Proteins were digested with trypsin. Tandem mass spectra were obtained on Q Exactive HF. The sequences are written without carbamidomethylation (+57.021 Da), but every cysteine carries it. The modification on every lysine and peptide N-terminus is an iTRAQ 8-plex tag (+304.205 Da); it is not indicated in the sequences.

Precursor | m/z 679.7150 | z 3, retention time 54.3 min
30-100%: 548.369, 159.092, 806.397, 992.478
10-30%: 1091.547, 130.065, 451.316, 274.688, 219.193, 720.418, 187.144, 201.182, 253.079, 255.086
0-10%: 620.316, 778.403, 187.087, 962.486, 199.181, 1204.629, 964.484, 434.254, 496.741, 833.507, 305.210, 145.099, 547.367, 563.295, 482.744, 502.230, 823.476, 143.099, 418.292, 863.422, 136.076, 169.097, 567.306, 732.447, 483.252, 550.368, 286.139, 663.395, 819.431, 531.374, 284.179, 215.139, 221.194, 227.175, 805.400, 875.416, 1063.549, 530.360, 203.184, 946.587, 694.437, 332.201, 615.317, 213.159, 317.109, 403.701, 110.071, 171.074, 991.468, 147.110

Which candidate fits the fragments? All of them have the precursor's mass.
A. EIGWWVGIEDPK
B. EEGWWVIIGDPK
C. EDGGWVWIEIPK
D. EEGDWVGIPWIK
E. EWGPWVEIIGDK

Chosen: B (EEGWWVIIGDPK). Matched fragment ions of the b and y series: 6 for A, 15 for B, 4 for C, 4 for D and 2 for E.

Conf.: very high
Annotated peaks: 159.092 (immonium W) | 199.181 (II-CO internal) | 213.159 (VI internal) | 227.175 (II internal) | 274.688 (y2²⁺) | 286.139 (IGD internal) | 305.210 (intact tag) | 332.201 (y3²⁺) | 434.254 (b1) | 451.316 (y1) | 530.360 (y2-H2O) | 548.369 (y2) | 563.295 (b2) | 620.316 (b3) | 663.395 (y3) | 720.418 (y4) | 778.403 (a4) | 806.397 (b4) | 833.507 (y5) | 946.587 (y6) | 964.484 (a5) | 992.478 (b5) | 1063.549 (a6) | 1091.547 (b6) | 1204.629 (b7)